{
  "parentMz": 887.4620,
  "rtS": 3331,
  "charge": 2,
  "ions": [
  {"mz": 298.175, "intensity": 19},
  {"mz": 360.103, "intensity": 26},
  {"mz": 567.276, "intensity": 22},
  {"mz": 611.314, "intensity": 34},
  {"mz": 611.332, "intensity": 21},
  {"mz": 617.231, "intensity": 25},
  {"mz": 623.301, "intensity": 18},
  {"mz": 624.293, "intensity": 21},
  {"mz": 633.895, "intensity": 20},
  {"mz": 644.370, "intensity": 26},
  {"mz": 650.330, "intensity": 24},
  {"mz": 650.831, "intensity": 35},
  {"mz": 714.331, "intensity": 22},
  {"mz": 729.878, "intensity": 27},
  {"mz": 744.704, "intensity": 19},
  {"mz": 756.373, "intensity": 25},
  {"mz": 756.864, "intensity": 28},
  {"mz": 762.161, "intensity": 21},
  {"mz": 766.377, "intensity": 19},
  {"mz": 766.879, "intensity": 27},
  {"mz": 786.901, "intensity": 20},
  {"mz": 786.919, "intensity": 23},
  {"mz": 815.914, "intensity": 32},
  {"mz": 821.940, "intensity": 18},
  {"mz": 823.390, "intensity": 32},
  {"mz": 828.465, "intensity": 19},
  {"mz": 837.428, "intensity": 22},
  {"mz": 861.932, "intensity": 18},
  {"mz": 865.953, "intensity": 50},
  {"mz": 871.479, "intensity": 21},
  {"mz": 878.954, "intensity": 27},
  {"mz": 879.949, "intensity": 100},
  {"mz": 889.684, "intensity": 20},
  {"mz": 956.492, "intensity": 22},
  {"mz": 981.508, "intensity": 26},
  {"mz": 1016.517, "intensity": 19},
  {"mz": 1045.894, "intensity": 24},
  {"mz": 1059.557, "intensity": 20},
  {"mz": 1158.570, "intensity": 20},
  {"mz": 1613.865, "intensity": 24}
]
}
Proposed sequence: TTLEK[Carbamyl]TWLFHEIGR (0.35)
Neutral mass: 1772.909 Da
What each peak is: b3-H2O+ at 298.175, y5+ at 611.332, b10++ at 650.831, y11++ at 729.878, y7+ at 871.479, parent-NH3++ at 878.954

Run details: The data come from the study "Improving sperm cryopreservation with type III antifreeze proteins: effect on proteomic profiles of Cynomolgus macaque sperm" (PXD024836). For digestion, trypsin was used. The spectra were recorded on timsTOF Pro.